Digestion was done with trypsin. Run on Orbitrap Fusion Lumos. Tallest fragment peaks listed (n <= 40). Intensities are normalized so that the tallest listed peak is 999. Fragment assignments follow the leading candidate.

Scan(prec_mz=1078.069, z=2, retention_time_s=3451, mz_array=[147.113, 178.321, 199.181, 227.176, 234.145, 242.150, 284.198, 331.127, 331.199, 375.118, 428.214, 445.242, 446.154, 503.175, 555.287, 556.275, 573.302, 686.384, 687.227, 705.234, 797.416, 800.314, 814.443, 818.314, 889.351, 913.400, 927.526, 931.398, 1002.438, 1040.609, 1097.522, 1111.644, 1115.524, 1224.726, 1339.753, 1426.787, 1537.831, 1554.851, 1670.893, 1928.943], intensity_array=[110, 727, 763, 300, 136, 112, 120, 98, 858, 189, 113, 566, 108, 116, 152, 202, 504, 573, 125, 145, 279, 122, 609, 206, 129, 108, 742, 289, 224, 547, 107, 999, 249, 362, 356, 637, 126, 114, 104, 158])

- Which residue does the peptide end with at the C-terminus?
  Lysine, i.e. K.

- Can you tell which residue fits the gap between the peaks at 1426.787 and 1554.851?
  The gap comes to 128.064. The residue that fits is glutamine (Q), residue mass 128.059.

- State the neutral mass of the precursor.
  2154.123 Da, calculated as (m/z − 1.00728) × 2.

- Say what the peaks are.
  y1 +K at 147.11, y2 +S at 234.15, y3 +P at 331.20, y4 +N at 445.24, y5 +Q at 573.30, y6 +I at 686.38, y7 +Q at 814.44, y8 +L at 927.53, y9 +L at 1040.61, y10 +A at 1111.64, y11 +I at 1224.73, y12 +D at 1339.75, y13 +S at 1426.79, y14 +Q at 1554.85, y18 at 1928.94, b2 +LI at 227.18, b3 +G at 284.20, b9 at 931.40, b11 +IA at 1115.52, y4-NH3 at 428.21, y5-H2O at 555.29, y5-NH3 at 556.28, y7-NH3 at 797.42, y14-NH3 at 1537.83, b9-H2O at 913.40, b11-H2O at 1097.52, a2 at 199.18, int. LQ at 242.15, int. DQS at 331.13, int. GSDD at 375.12, int. SDDQ at 446.15

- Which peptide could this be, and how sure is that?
  LIGSDDQSDIALLQIQNPSK - very strong

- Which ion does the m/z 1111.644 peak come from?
  What appears at m/z 1111.644 is y10, namely the last 10 residues (ALLQIQNPSK), charge 1+.

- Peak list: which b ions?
  b2, b3, b9 and b11.